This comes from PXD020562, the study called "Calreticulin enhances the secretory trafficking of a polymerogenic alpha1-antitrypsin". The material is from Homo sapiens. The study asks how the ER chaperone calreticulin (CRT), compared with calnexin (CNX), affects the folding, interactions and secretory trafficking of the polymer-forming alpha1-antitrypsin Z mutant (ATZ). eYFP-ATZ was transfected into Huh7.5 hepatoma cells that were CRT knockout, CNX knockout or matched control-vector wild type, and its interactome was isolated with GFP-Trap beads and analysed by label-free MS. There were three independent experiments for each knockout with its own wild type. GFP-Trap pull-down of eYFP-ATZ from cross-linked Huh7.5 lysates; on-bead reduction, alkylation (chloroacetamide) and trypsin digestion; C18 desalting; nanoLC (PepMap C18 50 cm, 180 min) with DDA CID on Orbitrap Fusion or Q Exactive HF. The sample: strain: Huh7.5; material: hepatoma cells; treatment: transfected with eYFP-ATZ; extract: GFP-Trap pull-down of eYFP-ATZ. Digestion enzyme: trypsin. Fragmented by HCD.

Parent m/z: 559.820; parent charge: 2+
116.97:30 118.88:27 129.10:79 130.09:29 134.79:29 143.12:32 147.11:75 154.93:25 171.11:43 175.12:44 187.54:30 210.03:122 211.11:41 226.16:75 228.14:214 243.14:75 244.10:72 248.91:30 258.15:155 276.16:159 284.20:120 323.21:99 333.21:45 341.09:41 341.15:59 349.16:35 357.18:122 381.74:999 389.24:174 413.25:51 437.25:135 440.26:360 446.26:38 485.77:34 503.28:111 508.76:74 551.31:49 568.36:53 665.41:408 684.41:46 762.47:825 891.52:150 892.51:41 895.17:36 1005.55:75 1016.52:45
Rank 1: INEPPKPAPR
Chance of being right: 0.99
Runners-up: none in contention
Mods: none | Intensity explained: 71% | Bonds covered: 7 of 9 | Protein's organism: Homo sapiens | Observed mass: 1117.625 Da
Explained peaks: 175.12 y1 | 211.11 b2-NH3 | 226.16 int. PK | 228.14 b2 | 244.10 int. NE | 323.21 int. PPK | 333.21 y6^2 | 341.15 int. NEP | 357.18 b3 | 381.74 y7^2 | 437.25 y8-H2O^2 | 440.26 y4 | 446.26 y8^2 | 503.28 y9^2 | 551.31 parent-NH3^2 | 568.36 y5 | 665.41 y6 | 762.47 y7 | 891.52 y8 | 1005.55 y9